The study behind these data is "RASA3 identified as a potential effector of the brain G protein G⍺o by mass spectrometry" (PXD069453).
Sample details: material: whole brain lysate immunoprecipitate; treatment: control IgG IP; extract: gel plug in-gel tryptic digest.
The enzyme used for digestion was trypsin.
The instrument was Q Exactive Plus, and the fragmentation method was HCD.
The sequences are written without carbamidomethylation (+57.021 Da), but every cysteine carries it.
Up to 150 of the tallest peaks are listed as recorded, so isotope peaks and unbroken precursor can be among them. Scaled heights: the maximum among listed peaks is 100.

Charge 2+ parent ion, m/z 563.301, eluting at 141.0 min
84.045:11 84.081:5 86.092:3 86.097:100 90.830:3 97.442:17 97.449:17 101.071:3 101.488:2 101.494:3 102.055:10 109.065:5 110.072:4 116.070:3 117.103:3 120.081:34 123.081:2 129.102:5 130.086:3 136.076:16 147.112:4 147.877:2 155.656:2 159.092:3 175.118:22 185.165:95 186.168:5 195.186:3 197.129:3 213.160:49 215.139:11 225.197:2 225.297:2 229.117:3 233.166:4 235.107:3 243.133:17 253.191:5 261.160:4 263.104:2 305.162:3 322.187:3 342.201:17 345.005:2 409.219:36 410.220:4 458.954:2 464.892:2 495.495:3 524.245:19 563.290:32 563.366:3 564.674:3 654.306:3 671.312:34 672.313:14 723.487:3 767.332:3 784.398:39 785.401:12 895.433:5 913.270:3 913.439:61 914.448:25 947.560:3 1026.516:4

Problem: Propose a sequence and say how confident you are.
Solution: VLELFDSFR - secure

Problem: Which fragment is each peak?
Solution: 84.045: E-H2O immonium | 86.097: L/I immonium | 102.055: E immonium | 120.081: F immonium | 175.118: y1 | 185.165: a2 | 186.168: a2 isotope | 213.160: b2 | 215.139: int LE-CO | 233.166: int LF-CO | 235.107: int SF | 243.133: int LE | 261.160: int LF | 263.104: int FD | 305.162: y2-NH3 | 322.187: y2 | 342.201: b3 | 409.219: y3 | 410.220: y3 isotope | 524.245: y4 | 671.312: y5 | 672.313: y5 isotope | 784.398: y6 | 785.401: y6 isotope | 895.433: y7-H2O | 913.439: y7 | 914.448: y7 isotope | 1026.516: y8

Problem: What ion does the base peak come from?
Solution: The identity of the m/z 86.097 peak is L/I immonium: the immonium ion of leucine or isoleucine.

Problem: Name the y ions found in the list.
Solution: y1, y2, y3, y4, y5, y6, y7 and y8.

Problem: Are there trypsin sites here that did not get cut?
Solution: None present.